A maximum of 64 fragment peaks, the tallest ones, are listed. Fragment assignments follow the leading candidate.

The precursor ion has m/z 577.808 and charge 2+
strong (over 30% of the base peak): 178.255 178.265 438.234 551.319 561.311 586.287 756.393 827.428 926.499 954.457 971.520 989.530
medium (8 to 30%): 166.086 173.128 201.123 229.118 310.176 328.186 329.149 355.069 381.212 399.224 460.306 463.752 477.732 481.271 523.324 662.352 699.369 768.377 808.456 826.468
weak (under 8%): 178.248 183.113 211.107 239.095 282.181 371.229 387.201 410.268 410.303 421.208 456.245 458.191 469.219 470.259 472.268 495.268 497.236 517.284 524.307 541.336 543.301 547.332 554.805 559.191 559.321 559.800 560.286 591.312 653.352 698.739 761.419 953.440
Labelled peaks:
- 586.287: y(4)
- 756.393: y(6)
- 989.530: b(9)
- 827.428: y(7)
- 971.520: b(9)-H2O
- 926.499: y(8)
- 551.319: b(6)-H2O
- 438.234: b(5)-H2O
- 310.176: b(3)-H2O
- 826.468: b(8)
- 808.456: b(8)-H2O
- 201.123: a(2)
- 699.369: y(5)
- 329.149: y(2)
- 463.752: y(8)++
- 399.224: b(4)
- 381.212: b(4)-H2O
- 229.118: b(2)
- 328.186: b(3)
- 166.086: y(1)
- 495.268: b(9)++
- 421.208: internal-KEY
- 211.107: b(2)-H2O
- 456.245: b(5)
- 458.191: y(3)
- 371.229: a(4)
ID: EVVAGIKEYF - 0.99
PTMs: none
Calculated monoisotopic mass: 1153.6019 Da
Bond coverage: 8 of 9
Precursor neutral mass: 1153.601 Da

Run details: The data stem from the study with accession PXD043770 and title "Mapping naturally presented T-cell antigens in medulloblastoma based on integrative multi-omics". The sample was obtained from Homo sapiens. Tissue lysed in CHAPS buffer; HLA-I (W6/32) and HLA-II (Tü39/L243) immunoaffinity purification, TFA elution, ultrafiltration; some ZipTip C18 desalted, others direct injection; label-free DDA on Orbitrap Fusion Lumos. Sample conditions: material: brain tumor tissue; clinical group: medulloblastoma; extract: HLA class I immunoprecipitation (W6/32). No protease was used to prepare these peptides. Spectra were acquired by CID fragmentation; the instrument was Orbitrap Fusion Lumos.